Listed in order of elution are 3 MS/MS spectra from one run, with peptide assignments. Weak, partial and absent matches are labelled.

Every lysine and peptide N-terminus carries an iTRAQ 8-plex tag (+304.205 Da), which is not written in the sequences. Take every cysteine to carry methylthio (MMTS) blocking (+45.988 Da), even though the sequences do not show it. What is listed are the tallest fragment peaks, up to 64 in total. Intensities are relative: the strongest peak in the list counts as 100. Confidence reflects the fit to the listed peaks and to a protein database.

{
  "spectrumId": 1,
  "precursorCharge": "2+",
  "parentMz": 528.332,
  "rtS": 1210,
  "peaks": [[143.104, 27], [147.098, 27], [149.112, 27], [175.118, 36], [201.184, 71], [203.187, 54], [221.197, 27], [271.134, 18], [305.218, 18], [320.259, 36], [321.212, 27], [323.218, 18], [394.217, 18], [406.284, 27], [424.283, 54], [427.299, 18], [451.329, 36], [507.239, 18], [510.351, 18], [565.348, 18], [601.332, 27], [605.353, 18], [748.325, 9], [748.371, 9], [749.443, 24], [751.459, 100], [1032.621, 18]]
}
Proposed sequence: unidentified

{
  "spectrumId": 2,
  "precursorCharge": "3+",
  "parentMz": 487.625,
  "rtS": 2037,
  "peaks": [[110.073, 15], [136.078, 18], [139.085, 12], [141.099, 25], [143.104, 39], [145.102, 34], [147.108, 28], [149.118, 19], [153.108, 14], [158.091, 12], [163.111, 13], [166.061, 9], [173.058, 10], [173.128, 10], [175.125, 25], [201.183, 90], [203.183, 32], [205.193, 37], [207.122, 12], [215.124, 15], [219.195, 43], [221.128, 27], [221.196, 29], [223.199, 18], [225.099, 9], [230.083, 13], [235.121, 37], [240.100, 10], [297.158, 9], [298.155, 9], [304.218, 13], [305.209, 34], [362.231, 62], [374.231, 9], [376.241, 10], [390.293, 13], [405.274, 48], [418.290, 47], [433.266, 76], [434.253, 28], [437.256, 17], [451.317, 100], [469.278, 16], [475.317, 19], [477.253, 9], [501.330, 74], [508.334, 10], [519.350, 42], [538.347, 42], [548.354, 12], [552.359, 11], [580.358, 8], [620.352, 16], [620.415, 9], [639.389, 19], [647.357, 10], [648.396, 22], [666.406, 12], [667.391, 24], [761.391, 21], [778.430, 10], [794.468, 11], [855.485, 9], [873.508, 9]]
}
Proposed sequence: ITFQESK (fairly confident, 90%)
Elemental formula: C52[13C]14H109N15[15N]2O19; Bond coverage: 6 of 6; Order taken from the database: none
What each peak is: 305.21 -> intact tag, 418.29 -> b1, 451.32 -> y1, 501.33 -> b2-H2O, 519.35 -> b2, 538.35 -> y2, 648.40 -> b3-H2O, 666.41 -> b3, 667.39 -> y3, 778.43 -> y4-NH3, 794.47 -> b4

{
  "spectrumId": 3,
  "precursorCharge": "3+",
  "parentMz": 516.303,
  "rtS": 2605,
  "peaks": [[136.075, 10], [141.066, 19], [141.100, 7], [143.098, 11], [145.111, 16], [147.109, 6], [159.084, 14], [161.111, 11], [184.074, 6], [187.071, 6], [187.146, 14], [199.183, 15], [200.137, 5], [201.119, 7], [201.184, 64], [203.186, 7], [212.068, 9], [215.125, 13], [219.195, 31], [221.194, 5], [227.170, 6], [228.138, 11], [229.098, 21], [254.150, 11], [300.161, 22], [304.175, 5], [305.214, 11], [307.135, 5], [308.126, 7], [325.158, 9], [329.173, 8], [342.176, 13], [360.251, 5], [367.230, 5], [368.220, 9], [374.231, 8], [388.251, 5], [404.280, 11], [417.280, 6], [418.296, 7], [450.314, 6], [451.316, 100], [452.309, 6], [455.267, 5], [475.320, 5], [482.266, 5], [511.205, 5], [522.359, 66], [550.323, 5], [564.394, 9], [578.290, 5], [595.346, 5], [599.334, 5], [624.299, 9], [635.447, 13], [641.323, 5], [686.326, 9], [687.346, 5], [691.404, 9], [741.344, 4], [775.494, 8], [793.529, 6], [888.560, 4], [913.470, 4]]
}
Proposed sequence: no confident match

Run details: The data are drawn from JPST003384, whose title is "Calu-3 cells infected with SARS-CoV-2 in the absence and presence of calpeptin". Organism: Homo sapiens. The study examines how the proteome of the human lung adenocarcinoma cell line Calu-3 changes on SARS-CoV-2 infection. Infection was done with and without calpeptin, a cysteine protease inhibitor that acts on the viral protease Mpro and on host cathepsin L and calpain. Each sample was fractionated, apparently by cation exchange, and the fractions were analysed by LC-MS/MS. Sample details: strain: Calu-3; material: cells. Peptides were produced with trypsin as the protease. Spectrometer: TripleTOF 5600.